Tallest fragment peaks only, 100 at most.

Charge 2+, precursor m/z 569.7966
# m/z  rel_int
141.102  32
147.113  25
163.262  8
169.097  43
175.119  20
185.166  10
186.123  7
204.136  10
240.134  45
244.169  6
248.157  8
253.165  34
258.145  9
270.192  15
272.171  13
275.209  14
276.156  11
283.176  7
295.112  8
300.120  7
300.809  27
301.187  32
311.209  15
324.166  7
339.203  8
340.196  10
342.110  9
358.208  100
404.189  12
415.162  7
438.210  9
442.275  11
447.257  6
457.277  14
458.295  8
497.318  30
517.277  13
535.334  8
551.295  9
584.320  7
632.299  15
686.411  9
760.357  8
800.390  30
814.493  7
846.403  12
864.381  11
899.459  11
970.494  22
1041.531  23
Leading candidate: PAAVSEHGDKK
Certainty: 0.99
Modified residues: none
Precursor mass error: +0.7 ppm
Matched intensity: 38%
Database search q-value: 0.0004
Source protein: Sodium/potassium-transporting ATPase subunit alpha-1 (Atp1a1, P06685)
Location: 12-22
Peptide ends: one end was not made by the enzyme
Order not fixed by the main ion series: S5-E6, G8-D9
Identified fragments: 141.102 -> a2, 147.113 -> y1, 169.097 -> b2, 240.134 -> b3, 258.145 -> int(AVS), 275.209 -> y2, 311.209 -> a4, 339.203 -> b4, 438.210 -> int(HGDK), 447.257 -> y4, 584.320 -> y5, 800.390 -> y7, 864.381 -> b9, 899.459 -> y8, 970.494 -> y9, 1041.531 -> y10

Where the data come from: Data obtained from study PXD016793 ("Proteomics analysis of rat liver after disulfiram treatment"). The sample comes from Rattus norvegicus. Recorded for this sample: strain: Sprague-Dawley; material: liver; treatment: none (standard diet alone); dose: 0 mg/kg body weight; medium: standard diet; time: 12 weeks. Proteolytic enzyme: trypsin. Spectra from Q Exactive, fragmentation method HCD.